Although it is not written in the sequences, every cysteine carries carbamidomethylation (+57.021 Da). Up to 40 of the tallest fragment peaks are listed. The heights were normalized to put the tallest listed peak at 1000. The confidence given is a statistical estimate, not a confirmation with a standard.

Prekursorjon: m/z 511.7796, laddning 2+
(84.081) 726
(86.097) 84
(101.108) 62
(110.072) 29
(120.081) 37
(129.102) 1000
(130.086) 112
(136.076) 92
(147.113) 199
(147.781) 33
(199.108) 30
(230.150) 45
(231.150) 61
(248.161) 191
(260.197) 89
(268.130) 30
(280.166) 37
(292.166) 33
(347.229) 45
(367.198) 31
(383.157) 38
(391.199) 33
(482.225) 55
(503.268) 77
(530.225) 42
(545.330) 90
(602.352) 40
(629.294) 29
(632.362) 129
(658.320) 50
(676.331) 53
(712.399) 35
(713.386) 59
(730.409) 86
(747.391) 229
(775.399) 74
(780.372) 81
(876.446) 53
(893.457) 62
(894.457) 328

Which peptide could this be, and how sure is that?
{"KFN(deam)KEN(deam)LK": "99%"}

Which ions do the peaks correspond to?
m/z 84.081: K-NH3 immonium
m/z 86.097: L/I immonium
m/z 101.108: a1
m/z 120.081: F immonium
m/z 129.102: y1-H2O
m/z 130.086: y1-NH3
m/z 147.113: y1
m/z 260.197: y2
m/z 391.199: b3
m/z 503.268: precursor-NH3++
m/z 632.362: y5
m/z 747.391: y6
m/z 876.446: b7
m/z 894.457: y7

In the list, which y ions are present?
y1, y2, y5, y6 and y7.

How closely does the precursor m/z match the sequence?
The calculated value is m/z 511.7795, and the resulting error is +0.2 ppm.

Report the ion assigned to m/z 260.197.
It is y2 at m/z 260.197: the last 2 residues (LK), charge 1+.

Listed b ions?
b3 and b7.